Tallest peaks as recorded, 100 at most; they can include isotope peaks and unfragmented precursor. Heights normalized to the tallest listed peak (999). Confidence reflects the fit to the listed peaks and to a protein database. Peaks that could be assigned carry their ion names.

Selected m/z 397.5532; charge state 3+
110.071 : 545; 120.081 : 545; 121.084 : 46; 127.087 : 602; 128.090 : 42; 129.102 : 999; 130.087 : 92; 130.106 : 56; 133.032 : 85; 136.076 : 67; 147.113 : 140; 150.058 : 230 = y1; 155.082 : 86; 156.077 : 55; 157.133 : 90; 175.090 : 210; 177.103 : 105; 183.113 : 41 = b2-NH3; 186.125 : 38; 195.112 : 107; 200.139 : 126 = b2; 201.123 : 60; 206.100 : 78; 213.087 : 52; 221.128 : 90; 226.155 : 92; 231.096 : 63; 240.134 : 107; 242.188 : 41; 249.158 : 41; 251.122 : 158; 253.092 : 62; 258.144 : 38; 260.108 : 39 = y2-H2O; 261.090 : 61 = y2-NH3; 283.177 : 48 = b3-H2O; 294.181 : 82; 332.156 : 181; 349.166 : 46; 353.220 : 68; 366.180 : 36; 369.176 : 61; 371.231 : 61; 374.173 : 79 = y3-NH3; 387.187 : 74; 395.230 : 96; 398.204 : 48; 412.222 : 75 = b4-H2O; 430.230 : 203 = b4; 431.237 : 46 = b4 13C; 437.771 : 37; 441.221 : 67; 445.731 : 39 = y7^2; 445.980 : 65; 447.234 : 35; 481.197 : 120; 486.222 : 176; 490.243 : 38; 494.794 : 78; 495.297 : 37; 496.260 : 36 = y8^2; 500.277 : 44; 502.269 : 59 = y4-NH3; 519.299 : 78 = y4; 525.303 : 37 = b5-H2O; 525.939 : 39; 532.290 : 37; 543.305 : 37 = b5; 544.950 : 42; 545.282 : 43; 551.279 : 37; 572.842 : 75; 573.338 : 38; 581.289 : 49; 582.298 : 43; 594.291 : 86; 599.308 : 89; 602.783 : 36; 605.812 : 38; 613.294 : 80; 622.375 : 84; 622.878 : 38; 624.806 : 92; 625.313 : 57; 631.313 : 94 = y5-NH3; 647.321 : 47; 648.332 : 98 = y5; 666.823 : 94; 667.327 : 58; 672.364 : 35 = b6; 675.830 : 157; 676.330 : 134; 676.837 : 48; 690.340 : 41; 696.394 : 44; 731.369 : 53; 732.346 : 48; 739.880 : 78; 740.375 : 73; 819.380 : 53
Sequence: AKTEIEKLQM 90%
Mods: none
Formula: C51H91N13O17S
Theoretical neutral mass: 1189.6377 Da
Error: +0.1 ppm
Cleavages seen: 6 of 9
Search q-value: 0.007
Source protein: Proteasome subunit alpha type-3 (PSMA3, P25788)
Location: 173-182
Organism: Homo sapiens

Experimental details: Species in the dataset: Escherichia coli and Homo sapiens. The sample: strain: A549; material: cells. The experiment did not involve protease digestion of the sample. Spectra were recorded on Orbitrap Exploris 480 using HCD fragmentation.